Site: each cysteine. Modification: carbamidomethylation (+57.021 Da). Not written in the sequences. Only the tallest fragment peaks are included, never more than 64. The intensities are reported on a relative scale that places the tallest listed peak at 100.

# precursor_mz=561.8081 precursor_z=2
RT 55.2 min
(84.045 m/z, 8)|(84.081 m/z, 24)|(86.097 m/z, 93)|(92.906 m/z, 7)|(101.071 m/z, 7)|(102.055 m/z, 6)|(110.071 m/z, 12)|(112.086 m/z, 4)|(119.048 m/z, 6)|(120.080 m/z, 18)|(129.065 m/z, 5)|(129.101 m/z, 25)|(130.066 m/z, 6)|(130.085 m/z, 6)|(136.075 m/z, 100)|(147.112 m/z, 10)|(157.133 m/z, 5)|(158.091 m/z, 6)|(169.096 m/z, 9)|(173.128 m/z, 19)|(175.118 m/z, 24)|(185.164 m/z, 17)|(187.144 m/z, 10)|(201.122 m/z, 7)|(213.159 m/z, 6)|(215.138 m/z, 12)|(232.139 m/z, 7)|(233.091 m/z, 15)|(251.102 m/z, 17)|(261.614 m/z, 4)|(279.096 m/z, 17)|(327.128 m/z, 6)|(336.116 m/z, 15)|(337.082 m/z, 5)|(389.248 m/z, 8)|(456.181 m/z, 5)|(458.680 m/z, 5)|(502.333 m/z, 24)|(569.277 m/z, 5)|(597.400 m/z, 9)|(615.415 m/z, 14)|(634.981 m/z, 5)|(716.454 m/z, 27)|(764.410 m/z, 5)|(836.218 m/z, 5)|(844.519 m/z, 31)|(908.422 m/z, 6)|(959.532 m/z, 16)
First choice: YDGATILLTR
Assignment confidence: almost certain
Mods: none
Theoretical neutral mass: 1121.6081 Da
Precursor mass error: -5.7 ppm
From protein: 3-isopropylmalate dehydratase small subunit (leuD, A0A0K2GJQ3)
Organism: Nitrospira moscoviensis
Observed mass: 1121.602 Da
Residues the ladder does not order: Y1-D2, A4-T5, L8-T9
Explained peaks:
y1	175.118
y3	389.248
y4	502.333
y5	615.415
y8	844.519
b2	279.096
b3	336.116
y1-NH3	158.091
y5-H2O	597.400
a2	251.102
internal GA-CO	101.071
internal GA	129.065
internal TI-CO	187.144
internal TI	215.138
Imm-L/I	86.097
Imm-R-NH3	112.086
Imm-Y	136.075

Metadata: Biological source: Nitrospira moscoviensis. Sample conditions: run type: fraction series; strain: M-1; genome: NZ_CP011801.1; material: cells; medium: NOB mineral salts medium with nitrite; setting: membrane bioreactor, steady state; extract: soluble protein fraction, high pH reversed-phase fractionated; fraction: high pH fraction 5. Proteins were digested with trypsin. Analysis was carried out on Q Exactive.